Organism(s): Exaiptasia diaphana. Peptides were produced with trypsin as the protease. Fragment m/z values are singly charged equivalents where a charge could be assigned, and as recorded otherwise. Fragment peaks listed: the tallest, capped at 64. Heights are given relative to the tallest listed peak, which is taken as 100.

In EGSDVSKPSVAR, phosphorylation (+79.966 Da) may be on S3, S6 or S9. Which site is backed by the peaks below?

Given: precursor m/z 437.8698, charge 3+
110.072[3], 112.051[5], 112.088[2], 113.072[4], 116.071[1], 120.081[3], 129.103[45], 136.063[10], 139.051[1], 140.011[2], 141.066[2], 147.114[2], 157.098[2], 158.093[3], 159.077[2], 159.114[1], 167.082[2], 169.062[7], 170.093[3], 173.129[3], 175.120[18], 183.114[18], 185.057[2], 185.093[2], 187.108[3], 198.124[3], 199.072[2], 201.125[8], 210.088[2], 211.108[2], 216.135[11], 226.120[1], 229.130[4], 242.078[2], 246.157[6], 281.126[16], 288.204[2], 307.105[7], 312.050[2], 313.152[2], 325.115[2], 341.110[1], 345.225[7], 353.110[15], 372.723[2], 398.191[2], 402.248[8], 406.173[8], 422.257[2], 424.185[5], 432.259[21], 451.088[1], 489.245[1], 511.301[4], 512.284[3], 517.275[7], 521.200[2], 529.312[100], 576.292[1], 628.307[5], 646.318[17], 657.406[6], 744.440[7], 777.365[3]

There is a fit between y7²⁺ at 372.723, y8²⁺ at 422.257 and y7 at 744.440 and S3, and none between y7²⁺ at 372.723, y8²⁺ at 422.257 and y7 at 744.440 and S6. The assignment to S3 agrees with y4 at 432.259, y5 at 529.312 and y7 at 744.440, while the assignment to S9 does not. The modification resides on S3; written in full, EGS(+79.97)DVSKPSVAR.

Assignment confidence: 0.99
Ions assigned: Imm-R-NH3 at 112.088, internal PS-CO at 157.098, y1-NH3 at 158.093, a2 at 159.077, internal VS-CO at 159.114, internal PS-H2O at 167.082, b2-H2O at 169.062, y1 at 175.120, internal PS at 185.093, internal VS at 187.108, internal SK-H2O at 198.124, internal SK at 216.135, y2-NH3 at 229.130, y2 at 246.157, y3 at 345.225, y7²⁺ at 372.723, y8²⁺ at 422.257, y4 at 432.259, b4-H2O at 451.088, y5-H2O at 511.301, y5-NH3 at 512.284, y5 at 529.312, y6 at 657.406, y7 at 744.440